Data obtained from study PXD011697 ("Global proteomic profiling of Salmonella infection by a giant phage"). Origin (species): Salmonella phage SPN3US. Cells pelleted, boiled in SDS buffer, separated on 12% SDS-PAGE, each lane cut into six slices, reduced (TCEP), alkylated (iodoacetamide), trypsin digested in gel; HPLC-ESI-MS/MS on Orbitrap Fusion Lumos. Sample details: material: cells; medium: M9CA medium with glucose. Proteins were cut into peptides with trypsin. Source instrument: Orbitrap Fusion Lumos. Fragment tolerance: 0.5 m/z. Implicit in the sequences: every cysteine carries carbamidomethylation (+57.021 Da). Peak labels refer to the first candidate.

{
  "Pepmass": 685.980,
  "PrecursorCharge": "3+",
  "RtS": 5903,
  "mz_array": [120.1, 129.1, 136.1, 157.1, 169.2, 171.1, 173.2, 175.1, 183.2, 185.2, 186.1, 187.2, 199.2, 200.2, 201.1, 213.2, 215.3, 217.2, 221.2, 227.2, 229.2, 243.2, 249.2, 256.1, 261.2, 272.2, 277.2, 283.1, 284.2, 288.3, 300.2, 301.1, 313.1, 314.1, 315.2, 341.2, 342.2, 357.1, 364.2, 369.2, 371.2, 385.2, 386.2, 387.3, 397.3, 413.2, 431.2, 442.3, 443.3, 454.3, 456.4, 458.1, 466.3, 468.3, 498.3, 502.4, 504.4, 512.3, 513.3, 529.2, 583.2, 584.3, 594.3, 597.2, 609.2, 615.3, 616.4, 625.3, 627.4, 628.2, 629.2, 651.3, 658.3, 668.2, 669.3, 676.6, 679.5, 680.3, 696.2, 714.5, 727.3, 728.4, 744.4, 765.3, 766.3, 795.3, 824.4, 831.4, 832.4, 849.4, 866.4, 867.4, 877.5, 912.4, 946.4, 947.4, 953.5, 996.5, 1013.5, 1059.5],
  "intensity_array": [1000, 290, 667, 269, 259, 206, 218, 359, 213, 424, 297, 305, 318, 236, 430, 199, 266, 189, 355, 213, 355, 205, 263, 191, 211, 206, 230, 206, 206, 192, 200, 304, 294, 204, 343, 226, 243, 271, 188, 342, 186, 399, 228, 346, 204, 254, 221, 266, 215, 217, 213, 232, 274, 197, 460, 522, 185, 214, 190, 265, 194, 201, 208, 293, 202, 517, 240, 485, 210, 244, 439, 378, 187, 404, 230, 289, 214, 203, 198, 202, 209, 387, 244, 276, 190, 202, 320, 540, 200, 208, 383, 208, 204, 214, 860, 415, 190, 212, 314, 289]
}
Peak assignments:
120.1  imm(F)
136.1  imm(Y)
625.3  b5
866.4  y8
651.3  y6
175.1  y1
1013.5  y9
765.3  y7
466.3  y4
157.1  y1-H2O
512.3  b4
912.4  b8-H2O
867.4  y8 13C
849.4  y8-NH3
594.3  y5
Peptide matches: {"YSM[Oxidation]NISMSLFTNGQFSGR": "75%", "YSMNISM[Oxidation]SLFTNGQFSGR": "20%"}
From protein: Putative major capsid protein (SPN3US_0075, G5DEG8)
Position in protein: 376-393
Taxon: Salmonella phage